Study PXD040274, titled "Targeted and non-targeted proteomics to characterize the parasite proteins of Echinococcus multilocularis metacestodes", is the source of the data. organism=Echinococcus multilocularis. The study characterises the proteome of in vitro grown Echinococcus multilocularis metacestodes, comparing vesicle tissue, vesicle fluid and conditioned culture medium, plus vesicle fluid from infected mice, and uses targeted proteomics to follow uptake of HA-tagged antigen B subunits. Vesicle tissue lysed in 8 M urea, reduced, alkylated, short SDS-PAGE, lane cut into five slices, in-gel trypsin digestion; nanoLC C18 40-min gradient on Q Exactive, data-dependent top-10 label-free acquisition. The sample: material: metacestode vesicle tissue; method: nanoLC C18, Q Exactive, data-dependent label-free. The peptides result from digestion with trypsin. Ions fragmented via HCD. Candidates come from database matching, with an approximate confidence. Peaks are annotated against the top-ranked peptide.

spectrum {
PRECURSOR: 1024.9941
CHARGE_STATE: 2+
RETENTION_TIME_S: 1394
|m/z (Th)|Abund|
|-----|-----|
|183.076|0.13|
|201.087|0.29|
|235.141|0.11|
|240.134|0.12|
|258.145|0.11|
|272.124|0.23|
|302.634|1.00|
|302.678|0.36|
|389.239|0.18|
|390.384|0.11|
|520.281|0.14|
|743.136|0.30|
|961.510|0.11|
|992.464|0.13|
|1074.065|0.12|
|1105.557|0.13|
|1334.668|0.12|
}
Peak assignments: [(183.08, "b2-H2O"), (201.09, "b2"), (258.15, "y2-H2O"), (272.12, "b3"), (389.24, "y3"), (520.28, "y4"), (992.46, "y8"), (1105.56, "y9"), (1334.67, "y11")]
Candidate: EAAEADKTQLQESQMLEK
Est. probability: 90%
Alternatives: -
Chemical formula: C84H141N23O34S | Theoretical neutral mass: 2047.9732 Da | Error: +0.2 ppm | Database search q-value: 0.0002 | Order not fixed by the main ion series: E1-A2, E4-K7, T8-Q9, Q11-Q14, L16-K18